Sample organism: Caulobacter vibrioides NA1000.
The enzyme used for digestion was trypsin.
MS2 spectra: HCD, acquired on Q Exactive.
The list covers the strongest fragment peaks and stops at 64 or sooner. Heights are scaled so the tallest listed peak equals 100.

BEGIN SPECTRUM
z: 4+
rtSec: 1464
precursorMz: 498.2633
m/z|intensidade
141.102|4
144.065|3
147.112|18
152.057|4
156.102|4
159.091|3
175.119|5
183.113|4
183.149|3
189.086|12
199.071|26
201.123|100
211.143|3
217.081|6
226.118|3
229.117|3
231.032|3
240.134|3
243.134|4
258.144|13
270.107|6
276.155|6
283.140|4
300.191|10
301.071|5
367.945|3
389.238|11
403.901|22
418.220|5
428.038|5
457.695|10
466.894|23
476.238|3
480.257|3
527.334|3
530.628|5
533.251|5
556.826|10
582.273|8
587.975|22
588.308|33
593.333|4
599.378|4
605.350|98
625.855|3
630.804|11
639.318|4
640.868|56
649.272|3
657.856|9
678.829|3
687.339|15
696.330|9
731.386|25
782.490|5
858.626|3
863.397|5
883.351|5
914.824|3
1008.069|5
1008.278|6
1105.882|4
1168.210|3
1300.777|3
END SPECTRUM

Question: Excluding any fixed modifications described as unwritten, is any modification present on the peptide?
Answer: No, nothing to report.

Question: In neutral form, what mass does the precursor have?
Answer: Applying (m/z − 1.00728) × 4 yields 1989.024 Da.

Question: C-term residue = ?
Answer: K, that is, lysine.

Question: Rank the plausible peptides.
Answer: DLGDKFEDRPFAPIIEK
Est. probability: 99%
Other candidates: none found

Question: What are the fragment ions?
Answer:
- 147.112: y1
- 276.155: y2
- 389.238: y3
- 599.378: y5
- 300.191: y5^2
- 593.333: y10^2
- 657.856: y11^2
- 731.386: y12^2
- 530.628: y13^3
- 587.975: y15^3
- 229.117: b2
- 696.330: b12^2
- 201.123: a2
- 258.144: a3
- 588.308: y15^3 13C

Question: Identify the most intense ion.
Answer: The m/z 201.123 peak is a2, meaning the first 2 residues (DL), charge 1+, minus CO.